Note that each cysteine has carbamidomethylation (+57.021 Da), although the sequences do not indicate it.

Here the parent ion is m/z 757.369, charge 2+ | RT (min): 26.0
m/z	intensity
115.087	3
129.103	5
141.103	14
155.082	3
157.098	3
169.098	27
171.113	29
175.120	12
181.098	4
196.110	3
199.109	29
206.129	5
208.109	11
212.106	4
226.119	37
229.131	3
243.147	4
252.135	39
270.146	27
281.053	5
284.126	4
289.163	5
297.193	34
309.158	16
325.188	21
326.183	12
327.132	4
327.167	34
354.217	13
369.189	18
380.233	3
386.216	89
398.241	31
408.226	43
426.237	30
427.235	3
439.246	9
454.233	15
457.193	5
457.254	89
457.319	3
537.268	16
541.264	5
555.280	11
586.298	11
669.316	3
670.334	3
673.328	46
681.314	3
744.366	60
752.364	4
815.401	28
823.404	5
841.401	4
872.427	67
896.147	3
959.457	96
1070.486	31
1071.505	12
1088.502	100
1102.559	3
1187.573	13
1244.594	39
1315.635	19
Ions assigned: y1 = 175.12; y3 = 289.16; y4 = 386.22; y5 = 457.25; y6 = 586.30; y7 = 673.33; y8 = 744.37; y9 = 815.40; y10 = 872.43; y11 = 959.46; y12 = 1088.50; y13 = 1187.57; y14 = 1244.59; y15 = 1315.64; b2 = 199.11; b3 = 270.15; b4 = 327.17; b5 = 426.24; b6 = 555.28; b10 = 841.40; y4-17 = 369.19; y12-18 = 1070.49; b2-18 = 181.10; b3-18 = 252.14; b4-18 = 309.16; b5-18 = 408.23; b6-18 = 537.27; b9-18 = 752.36; b10-18 = 823.40; a2 = 171.11; a5 = 398.24; int. GV-28 = 129.10; int. PA-28 = 141.10; int. PG = 155.08; int. GV = 157.10; int. PA = 169.10; int. PGG = 212.11; int. PAG = 226.12; int. PAGV = 325.19; int. PAGVE = 454.23; int. PAGVES = 541.26
Proposed sequence: TPAGVESGAASEAPGGR (very high, 99%)
Mods: none; Elemental formula: C61H100N20O25; Backbone bonds with an ion: 14 of 16; Protein: LBH domain-containing protein 1 (LBHD1, Q9BQE6); Species: Homo sapiens

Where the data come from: Organism: Homo sapiens. Fragmentation was done with HCD.